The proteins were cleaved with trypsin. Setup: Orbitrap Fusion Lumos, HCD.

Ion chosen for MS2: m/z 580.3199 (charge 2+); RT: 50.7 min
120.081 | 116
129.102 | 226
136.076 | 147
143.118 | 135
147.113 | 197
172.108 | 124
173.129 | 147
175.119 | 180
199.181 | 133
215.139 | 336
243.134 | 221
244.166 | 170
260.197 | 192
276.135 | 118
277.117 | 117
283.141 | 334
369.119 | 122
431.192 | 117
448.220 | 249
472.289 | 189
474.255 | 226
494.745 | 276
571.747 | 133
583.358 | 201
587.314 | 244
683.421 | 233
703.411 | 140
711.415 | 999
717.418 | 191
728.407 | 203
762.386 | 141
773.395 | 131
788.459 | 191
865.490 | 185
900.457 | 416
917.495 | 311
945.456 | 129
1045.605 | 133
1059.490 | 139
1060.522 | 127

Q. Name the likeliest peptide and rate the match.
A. LEEAGATVEIK - 0.90

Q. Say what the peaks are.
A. a2 at 215.14; y9 at 917.50; y1-H2O at 129.10; b2 at 243.13; y1 at 147.11; y2 at 260.20; y7 at 717.42; y8 at 788.46